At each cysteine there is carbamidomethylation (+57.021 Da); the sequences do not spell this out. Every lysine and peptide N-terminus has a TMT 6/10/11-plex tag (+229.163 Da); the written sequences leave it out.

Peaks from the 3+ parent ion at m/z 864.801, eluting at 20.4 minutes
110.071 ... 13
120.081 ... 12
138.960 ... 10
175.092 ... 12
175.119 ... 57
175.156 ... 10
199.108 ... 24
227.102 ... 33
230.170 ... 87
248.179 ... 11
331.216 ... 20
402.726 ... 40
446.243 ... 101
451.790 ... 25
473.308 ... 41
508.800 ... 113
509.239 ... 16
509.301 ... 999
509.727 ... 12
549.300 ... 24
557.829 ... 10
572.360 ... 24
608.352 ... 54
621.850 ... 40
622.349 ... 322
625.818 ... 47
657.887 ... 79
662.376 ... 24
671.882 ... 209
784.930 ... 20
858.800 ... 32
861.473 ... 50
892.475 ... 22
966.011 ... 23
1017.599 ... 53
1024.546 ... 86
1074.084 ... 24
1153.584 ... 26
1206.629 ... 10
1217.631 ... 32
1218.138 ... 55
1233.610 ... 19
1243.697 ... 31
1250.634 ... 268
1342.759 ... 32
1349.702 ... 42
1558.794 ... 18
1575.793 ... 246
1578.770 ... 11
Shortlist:
1) TDVKDPEVPEGTGFISTSVR: 99%
Mods: only the fixed ones
Formula: C108[13C]8H188N26[15N]2O38
Share of listed intensity explained: 82%
Bonds covered: 13 of 19
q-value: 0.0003
Observed mass: 2591.381 Da
Order taken from the database: V3-K4, G11-G13, S16-V19
Fragment annotation: 120.081 Imm-F | 175.119 y1 | 199.108 internal PE-28 | 227.102 internal PE | 230.170 intact tag | 331.216 b1 | 446.243 b2 | 451.790 b4^2 | 509.301 b5^2 | 549.300 y5 | 557.829 b6^2 | 572.360 internal DVK | 622.349 b7^2 | 625.818 y12^2 | 662.376 y6 | 671.882 b8^2 | 784.930 b10^2 | 858.800 p-18^3 | 892.475 b13^2 | 966.011 b14^2 | 1017.599 b5 | 1024.546 y10 | 1074.084 y18^2 | 1153.584 y11 | 1233.610 y12-17 | 1243.697 b7 | 1250.634 y12 | 1342.759 b8 | 1349.702 y13 | 1575.793 y15

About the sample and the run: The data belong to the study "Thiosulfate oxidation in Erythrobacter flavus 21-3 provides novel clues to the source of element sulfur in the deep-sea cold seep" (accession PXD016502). The analysed material came from Qipengyuania flava. Enzymatic digestion was performed using trypsin. Instrument = Q Exactive Plus; fragmentation = HCD.